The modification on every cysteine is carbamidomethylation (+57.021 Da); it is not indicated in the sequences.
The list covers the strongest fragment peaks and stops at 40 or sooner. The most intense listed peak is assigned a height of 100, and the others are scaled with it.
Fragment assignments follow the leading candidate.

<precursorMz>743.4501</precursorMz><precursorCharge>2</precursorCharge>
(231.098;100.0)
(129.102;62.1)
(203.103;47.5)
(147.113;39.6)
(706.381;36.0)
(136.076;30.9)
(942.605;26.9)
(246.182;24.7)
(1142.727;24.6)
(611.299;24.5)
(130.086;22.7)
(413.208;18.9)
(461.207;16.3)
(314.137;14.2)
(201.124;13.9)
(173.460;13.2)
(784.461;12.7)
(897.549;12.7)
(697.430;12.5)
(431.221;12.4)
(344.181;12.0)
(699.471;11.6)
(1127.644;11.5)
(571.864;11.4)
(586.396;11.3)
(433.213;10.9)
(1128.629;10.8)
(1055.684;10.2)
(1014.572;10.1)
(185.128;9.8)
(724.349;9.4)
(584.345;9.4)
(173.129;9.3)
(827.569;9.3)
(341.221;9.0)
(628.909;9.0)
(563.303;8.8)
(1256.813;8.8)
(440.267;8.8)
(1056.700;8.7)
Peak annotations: 147.113 y1 +K | 246.182 y2 +V | 586.396 y5 +NLL | 699.471 y6 +I | 827.569 y7 +K | 942.605 y8 +D | 1055.684 y9 +I | 1142.727 y10 +S | 571.864 y10^2 | 231.098 b2 +TE | 344.181 b3 +I | 431.221 b4 +S | 1127.644 b10 | 129.102 y1-H2O | 130.086 y1-NH3 | 413.208 b4-H2O | 203.103 a2 | 173.129 IS-CO internal | 201.124 IS internal | 341.221 INL internal
Candidates, best first:
1) TEISIDKINLLVK (99%)
Molecular formula: C67H120N16O21
Monoisotopic mass: 1484.8814 Da
Explained intensity: 64%
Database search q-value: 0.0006
Species: Fusobacterium nucleatum
Neutral mass: 1484.886 Da

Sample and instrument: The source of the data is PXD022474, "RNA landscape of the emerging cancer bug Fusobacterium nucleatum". Material from Fusobacterium nucleatum subsp. nucleatum ATCC 23726 was analysed. Conditions of this sample: strain: ATCC 23726. The sample was digested using trypsin. MS/MS on Orbitrap Fusion, fragmentation by HCD.